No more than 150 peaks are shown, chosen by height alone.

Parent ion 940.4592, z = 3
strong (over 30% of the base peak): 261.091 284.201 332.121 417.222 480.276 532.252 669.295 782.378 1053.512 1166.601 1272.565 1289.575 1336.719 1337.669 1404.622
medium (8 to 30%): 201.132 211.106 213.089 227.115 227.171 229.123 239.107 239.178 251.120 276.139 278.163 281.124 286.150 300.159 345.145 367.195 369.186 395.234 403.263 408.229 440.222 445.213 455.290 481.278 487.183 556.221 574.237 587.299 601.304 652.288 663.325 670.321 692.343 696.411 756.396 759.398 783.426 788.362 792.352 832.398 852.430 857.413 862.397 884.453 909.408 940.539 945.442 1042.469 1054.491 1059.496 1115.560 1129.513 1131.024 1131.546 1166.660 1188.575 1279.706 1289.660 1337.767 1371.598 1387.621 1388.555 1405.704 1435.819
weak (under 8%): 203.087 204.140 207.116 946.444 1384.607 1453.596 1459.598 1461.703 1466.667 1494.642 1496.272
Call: LGLFQGSALDALTQDTENYLHDNQR (confidence 90%)
PTMs: none; Calculated monoisotopic mass: 2818.3522 Da; Error: +1.3 ppm; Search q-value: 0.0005; Neutral mass: 2818.356 Da; Residues whose order the peaks leave open: L1-L3, F4-Q5, G6-D10, A11-Q14, T16-E17, N23-R25
Peak identities:
- y3, 417.222
- y4, 532.252
- y5, 669.295
- y6, 782.378
- y7, 945.442
- y8, 1059.496
- y10, 1289.575
- y11, 1404.622
- y15 2+, 909.408
- y20 2+, 1131.024
- b3, 284.201
- y2-NH3, 286.150
- y5-NH3, 652.288
- y8-NH3, 1042.469
- y10-NH3, 1272.565
- b8-H2O, 756.396
- y7 13C, 946.444

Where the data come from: Species: Oncorhynchus mykiss. Sample conditions: material: posterior intestinal mucosa; treatment: Yersinia ruckeri biotype 1 (CSF007-82) bath exposure; time: 3 days post exposure; extract: FASP tryptic digest. The proteins were cleaved with trypsin. Mass spectrometer: TripleTOF 5600.